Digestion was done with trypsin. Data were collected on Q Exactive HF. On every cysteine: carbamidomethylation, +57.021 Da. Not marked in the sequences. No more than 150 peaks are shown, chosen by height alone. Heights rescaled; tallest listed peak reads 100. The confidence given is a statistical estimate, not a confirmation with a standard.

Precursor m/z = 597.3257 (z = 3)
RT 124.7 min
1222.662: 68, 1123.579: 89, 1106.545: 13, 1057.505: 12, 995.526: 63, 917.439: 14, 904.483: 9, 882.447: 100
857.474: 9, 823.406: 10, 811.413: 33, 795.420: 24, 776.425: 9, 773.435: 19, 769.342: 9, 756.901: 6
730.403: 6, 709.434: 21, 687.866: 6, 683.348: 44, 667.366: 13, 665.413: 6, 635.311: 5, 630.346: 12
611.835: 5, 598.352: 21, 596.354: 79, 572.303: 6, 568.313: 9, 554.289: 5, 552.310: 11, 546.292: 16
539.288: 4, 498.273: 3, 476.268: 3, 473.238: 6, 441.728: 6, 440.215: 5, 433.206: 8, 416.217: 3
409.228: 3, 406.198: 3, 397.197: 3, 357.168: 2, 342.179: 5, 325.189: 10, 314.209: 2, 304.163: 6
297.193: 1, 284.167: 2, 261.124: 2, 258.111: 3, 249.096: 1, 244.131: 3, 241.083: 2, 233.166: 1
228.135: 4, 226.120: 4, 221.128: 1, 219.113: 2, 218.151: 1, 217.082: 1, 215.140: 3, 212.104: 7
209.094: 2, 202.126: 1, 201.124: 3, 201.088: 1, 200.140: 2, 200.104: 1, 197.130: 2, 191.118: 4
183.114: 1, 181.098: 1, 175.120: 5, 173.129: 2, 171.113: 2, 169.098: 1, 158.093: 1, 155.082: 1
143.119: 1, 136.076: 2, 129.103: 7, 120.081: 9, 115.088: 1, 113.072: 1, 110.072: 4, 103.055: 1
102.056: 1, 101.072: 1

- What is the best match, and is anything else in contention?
  1. KDPNLVQIAQHIEER, 99%

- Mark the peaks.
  {"882.447": "y(7)", "1123.579": "y(9)", "1222.662": "y(10)", "995.526": "y(8)", "683.348": "y(5)", "811.413": "y(6)", "546.292": "y(4)", "325.189": "b(6)-H2O(2+)", "568.313": "b(5)", "433.206": "y(3)", "212.104": "int. PN", "304.163": "y(2)", "441.728": "y(7)(2+)", "175.120": "y(1)", "611.835": "y(10)(2+)", "440.215": "int. DPNL", "342.179": "y(5)(2+)", "226.120": "b(2)-H2O", "228.135": "int. NL", "110.072": "Imm-H", "498.273": "y(8)(2+)", "244.131": "b(2)", "200.140": "int. NL-CO", "219.113": "b(4)-H2O(2+)", "101.072": "Imm-Q", "102.056": "Imm-E", "158.093": "y(1)-NH3", "200.104": "int. AQ"}

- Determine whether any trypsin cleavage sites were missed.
  Yes, 1: after K1.

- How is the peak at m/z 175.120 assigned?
  It is y(1) at m/z 175.120: the last residue (R), charge 1+.

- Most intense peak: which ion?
  m/z 882.447 is y(7): the last 7 residues (AQHIEER), charge 1+.

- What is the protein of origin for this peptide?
  Citrate synthase (TGVEG_263130, B9QP05, Toxoplasma gondii), residues 517 to 531; it is shared, with other genes numbering 1.